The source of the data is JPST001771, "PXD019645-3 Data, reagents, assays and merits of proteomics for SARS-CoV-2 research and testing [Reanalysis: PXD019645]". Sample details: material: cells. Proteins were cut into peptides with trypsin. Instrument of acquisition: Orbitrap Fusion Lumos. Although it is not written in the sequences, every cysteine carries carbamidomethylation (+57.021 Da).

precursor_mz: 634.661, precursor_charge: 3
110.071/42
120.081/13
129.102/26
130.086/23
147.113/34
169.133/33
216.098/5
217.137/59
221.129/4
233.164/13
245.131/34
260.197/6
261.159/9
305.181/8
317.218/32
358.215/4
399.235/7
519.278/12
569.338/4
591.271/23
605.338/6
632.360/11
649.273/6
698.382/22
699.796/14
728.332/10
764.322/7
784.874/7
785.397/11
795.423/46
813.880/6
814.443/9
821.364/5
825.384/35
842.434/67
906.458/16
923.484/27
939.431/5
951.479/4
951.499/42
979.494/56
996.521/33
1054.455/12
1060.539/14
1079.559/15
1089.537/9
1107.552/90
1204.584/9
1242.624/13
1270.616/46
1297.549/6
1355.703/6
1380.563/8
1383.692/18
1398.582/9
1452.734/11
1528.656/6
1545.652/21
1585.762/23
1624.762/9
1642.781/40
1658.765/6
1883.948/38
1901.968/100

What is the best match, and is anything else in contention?
RLELGESGHQYLSDGLK
Certainty: 99%

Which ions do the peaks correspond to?
y1 at 147.113, y2 at 260.197, y3 at 317.218, y5 at 519.278, y6 at 632.360, y7 at 795.423, y8 at 923.484, y9 at 1060.539, y11 at 1204.584, b3 at 399.235, b5 at 569.338, b6 at 698.382, b8 at 842.434, b9 at 979.494, b10 at 1107.552, b11 at 1270.616, b12 at 1383.692, b14 at 1585.762, b15 at 1642.781, y1-H2O at 129.102, y1-NH3 at 130.086, y8-NH3 at 906.458, b10-H2O at 1089.537, b14-NH3++ at 784.874, b15-H2O at 1624.762, a8 at 814.443, a9 at 951.499, a10 at 1079.559, a11 at 1242.624, a12 at 1355.703, precursor at 1901.968, H immonium at 110.071

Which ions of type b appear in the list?
b3, b5, b6, b8, b9, b10, b11, b12, b14 and b15.